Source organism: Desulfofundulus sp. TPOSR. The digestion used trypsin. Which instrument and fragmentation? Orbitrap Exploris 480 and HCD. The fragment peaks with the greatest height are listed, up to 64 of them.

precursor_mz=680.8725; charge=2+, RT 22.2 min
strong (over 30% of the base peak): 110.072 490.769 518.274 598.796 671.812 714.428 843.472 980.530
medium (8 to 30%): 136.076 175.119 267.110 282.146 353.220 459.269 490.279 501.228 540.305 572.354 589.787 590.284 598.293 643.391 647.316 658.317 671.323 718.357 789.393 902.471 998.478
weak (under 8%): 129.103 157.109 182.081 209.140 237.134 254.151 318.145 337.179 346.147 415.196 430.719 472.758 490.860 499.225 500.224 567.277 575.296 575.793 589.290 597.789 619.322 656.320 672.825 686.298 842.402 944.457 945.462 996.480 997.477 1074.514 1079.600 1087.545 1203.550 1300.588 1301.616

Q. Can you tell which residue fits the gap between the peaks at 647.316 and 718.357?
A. The gap comes to 71.041. The residue that fits is alanine (A), residue mass 71.037.

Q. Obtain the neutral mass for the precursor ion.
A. In daltons, 1359.730, from (m/z − 1.00728) × 2.

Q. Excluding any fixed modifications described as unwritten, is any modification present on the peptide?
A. Yes, this peptide carries cyclisation to pyroglutamate on the N-terminus.

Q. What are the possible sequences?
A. {"(pyro)-QAVVHEAALGQVR": 0.99}

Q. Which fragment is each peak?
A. 843.472 [y(8)] | 490.769 [y(9)^2+] | 714.428 [y(7)] | 980.530 [y(9)] | 110.072 [Imm-H] | 518.274 [b(5)] | 647.316 [b(6)] | 643.391 [y(6)] | 490.279 [a(5)] | 459.269 [y(4)] | 540.305 [y(10)^2+] | 572.354 [y(5)] | 718.357 [b(7)] | 175.119 [y(1)] | 789.393 [b(8)] | 902.471 [b(9)] | 282.146 [b(3)] | 267.110 [int HE] | 237.134 [int VH] | 619.322 [a(6)] | 209.140 [int VH-CO] | 1079.600 [y(10)] | 254.151 [a(3)] | 157.109 [y(1)-H2O]

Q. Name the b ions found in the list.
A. b3, b5, b6, b7, b8 and b9.